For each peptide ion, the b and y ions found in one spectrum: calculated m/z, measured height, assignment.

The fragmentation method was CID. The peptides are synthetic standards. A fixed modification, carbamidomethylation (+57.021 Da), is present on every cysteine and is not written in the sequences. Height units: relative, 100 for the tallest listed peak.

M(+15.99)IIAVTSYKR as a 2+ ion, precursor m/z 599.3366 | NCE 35
175.119, 3 y_1;
261.127, 21 b_2;
303.214, 3 y_2;
374.211, 46 b_3;
377.216, 3 y_6 2+;
445.248, 15 b_4;
466.277, 8 y_3;
469.277, 31 y_8 2+;
512.281, 3 b_9 2+;
525.819, 5 y_9 2+;
544.316, 15 b_5;
553.309, 31 y_4;
645.364, 3 b_6;
654.357, 54 y_5;
753.425, 49 y_6;
824.462, 100 y_7;
937.547, 74 y_8;
1050.631, 5 y_9

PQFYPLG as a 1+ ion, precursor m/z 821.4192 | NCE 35
286.176, 15 y_3;
373.187, 31 b_3;
449.239, 14 y_4;
536.250, 100 b_4;
596.308, 7 y_5;
633.303, 10 b_5;
724.366, 2 y_6;
746.387, 28 b_6

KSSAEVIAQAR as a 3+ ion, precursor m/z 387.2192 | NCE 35
175.119, 4 y_1;
187.611, 1 y_3 2+;
223.130, 16 y_4 2+;
246.156, 10 y_2;
252.127, 1 b_5 2+;
279.672, 50 y_5 2+;
301.661, 11 b_6 2+;
303.166, 2 b_3;
329.206, 10 y_6 2+;
358.203, 44 b_7 2+;
374.203, 39 b_4;
393.727, 12 y_7 2+;
445.252, 100 y_4;
457.751, 5 b_9 2+;
472.762, 2 y_9 2+;
493.269, 3 b_10 2+;
503.246, 19 b_5;
516.278, 4 y_10 2+;
558.336, 20 y_5;
602.314, 73 b_6;
657.404, 1 y_6;
715.398, 14 b_7;
786.447, 1 y_7